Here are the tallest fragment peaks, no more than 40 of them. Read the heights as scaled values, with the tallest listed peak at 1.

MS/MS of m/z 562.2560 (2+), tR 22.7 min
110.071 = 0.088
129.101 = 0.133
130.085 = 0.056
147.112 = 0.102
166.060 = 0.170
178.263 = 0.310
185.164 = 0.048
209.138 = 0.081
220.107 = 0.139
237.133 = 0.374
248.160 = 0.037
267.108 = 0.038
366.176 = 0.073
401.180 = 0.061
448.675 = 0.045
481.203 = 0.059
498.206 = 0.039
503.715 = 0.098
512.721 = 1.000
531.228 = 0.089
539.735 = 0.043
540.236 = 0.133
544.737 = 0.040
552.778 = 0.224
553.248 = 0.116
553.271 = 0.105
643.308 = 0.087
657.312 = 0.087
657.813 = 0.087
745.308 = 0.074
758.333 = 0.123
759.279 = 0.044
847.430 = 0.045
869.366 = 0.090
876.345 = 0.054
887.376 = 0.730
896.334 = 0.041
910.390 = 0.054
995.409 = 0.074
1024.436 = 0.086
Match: VHEDIEMTK with a sodium ion in place of a proton (+21.982 Da); the site is not settled 90%
Protein: Amino acid transporter (SLC1A2, A0A8I5NR44); Measured neutral mass: 1122.497 Da
Interpreted peaks: 110.07 is Imm-H, 129.10 is y1-H2O, 130.09 is y1-NH3, 147.11 is y1, 209.14 is a2, 237.13 is b2, 248.16 is y2, 267.11 is int. HE, 366.18 is b3, 481.20 is b4, 503.72 is y8-H2O 2+, 512.72 is y8 2+, 553.25 is prec-H2O 2+, 643.31 is y5, 745.31 is b6, 758.33 is y6, 869.37 is y7-H2O, 876.35 is b7, 887.38 is y7, 1024.44 is y8

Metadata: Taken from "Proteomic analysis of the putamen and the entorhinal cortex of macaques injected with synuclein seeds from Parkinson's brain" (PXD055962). The sample: organism: Papio (baboon). Enzymatic digestion was performed using trypsin. Fragment spectra were generated by HCD and measured on Orbitrap Fusion Lumos.